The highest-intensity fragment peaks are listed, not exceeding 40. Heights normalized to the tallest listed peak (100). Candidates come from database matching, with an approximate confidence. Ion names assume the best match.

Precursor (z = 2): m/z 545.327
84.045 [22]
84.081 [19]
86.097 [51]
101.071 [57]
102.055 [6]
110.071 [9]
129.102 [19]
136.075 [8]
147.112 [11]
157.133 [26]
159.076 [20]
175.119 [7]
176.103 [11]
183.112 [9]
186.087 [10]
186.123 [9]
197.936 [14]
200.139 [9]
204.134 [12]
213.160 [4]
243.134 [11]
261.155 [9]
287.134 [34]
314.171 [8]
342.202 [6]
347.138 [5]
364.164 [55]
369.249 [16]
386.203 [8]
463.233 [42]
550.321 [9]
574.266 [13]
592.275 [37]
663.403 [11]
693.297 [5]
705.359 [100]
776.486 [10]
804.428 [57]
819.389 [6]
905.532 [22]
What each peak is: immonium L/I 86.097, a_2 157.133, y_8 905.532, immonium E-H2O 84.045, immonium K-NH3 84.081, y_1-H2O 129.102, y_1 147.112, y_6 663.403, y_7 776.486, y_5 550.321, b_3 314.171, immonium E 102.055
Leading candidate: AIELLTSSKK 99%
Theoretical neutral mass: 1088.6441 Da | Protein match: Sm 20.8 (Sm 20.8, P91804) | Location: 107-116 | Species: Schistosoma mansoni
Probably mixed in: TGQVLEVC[Carbamidomethyl]GK (2+), giving b_2 159.076, y_2 204.134, b_3 287.134, y_3 364.164, b_4 386.203, y_4 463.233, y_5 592.275, y_6 705.359, y_7 804.428

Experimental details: Sample source (organism): Schistosoma mansoni. Dissected worm fragments were sonicated, denatured with RapiGest, reduced, alkylated and trypsin-digested; 700 ng of peptides per run were separated over a 90 min gradient on a Q Exactive HF in positive mode with Top16 DDA. Sample conditions: material: esophageal fragment of adult worm; time: adult, 45 days after mouse infection. enzyme=trypsin. Mass spectrometer: Q Exactive HF.